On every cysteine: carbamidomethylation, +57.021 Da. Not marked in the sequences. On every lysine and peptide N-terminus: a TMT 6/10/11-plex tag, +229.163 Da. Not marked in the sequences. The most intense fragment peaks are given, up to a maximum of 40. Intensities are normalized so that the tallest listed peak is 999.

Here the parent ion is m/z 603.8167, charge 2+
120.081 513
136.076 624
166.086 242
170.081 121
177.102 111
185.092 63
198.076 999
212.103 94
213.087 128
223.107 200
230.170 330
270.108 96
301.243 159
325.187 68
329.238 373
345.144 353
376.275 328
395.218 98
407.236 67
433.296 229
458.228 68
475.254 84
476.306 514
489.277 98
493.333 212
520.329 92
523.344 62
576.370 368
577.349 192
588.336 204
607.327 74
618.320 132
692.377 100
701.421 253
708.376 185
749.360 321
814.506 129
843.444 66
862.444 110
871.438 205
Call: VYDTYLGF (99%)
Elemental formula: C56[13C]4H84N9[15N]O16
Error: +1.4 ppm
Explained intensity: 34%
Protein: Outer membrane protein assembly factor BamA (bamA, A0A6P1ZCM2)
Position in protein: 621-628
Species: Oceanidesulfovibrio marinus
Peptide ends: one end was not made by the enzyme
Ion assignments: 136.076 (immonium Y), 120.081 (immonium F), 329.238 (b1), 230.170 (intact tag), 166.086 (y1), 871.438 (b5), 223.107 (y2), 708.376 (b4), 301.243 (a1), 607.327 (b3), 843.444 (a5)

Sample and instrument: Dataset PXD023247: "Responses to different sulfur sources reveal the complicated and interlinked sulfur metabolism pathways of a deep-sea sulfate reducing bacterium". The specimen is from Oceanidesulfovibrio marinus. The sample: run type: fraction series; strain: CS1; material: cells. Protease for the digest: trypsin. MS2 spectra: HCD, acquired on Q Exactive Plus.